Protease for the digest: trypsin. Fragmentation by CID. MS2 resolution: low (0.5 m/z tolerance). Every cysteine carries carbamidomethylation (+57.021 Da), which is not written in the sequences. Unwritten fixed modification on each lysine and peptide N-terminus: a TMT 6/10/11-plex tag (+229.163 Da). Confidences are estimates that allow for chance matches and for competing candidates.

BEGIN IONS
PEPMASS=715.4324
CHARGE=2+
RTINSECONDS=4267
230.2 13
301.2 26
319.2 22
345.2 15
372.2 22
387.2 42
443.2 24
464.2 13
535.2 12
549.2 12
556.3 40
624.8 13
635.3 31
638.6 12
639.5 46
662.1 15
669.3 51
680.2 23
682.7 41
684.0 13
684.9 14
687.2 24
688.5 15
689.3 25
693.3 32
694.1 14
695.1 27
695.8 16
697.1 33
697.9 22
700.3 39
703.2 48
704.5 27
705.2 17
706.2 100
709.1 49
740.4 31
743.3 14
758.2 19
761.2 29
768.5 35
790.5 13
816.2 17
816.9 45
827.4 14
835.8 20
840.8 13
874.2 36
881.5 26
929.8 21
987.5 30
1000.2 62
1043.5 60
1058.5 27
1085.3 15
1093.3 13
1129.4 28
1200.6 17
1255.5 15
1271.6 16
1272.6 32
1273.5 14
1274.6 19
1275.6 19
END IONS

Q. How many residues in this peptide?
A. Length: 12 residues.

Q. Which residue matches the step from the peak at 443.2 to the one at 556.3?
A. A residue mass of 113.1, that of leucine or isoleucine (L/I), matches the observed gap of 113.1.

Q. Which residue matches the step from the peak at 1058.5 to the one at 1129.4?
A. The gap amounts to 70.9; the matching residue is alanine (A) at residue mass 71.0.

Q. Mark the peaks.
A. 319.2 -> y3 +SGR; 549.2 -> y5 +TE; 662.1 -> y6 +L; 761.2 -> y7 +V; 874.2 -> y8 +I; 987.5 -> y9 +L; 1058.5 -> y10 +A; 1129.4 -> y11 +A; 301.2 -> b1 +A; 372.2 -> b2 +A; 443.2 -> b3 +A; 556.3 -> b4 +L; 669.3 -> b5 +I; 768.5 -> b6 +V; 881.5 -> b7 +L; 1255.5 -> b11; 743.3 -> y7-H2O; 706.2 -> precursor-H2O++

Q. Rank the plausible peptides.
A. AAALIVLTESGR (99%)

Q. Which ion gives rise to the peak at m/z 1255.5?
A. At m/z 1255.5 the ion is b11, which denotes the first 11 residues (AAALIVLTESG), charge 1+.

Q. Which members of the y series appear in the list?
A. y3, y5, y6, y7, y8, y9, y10 and y11.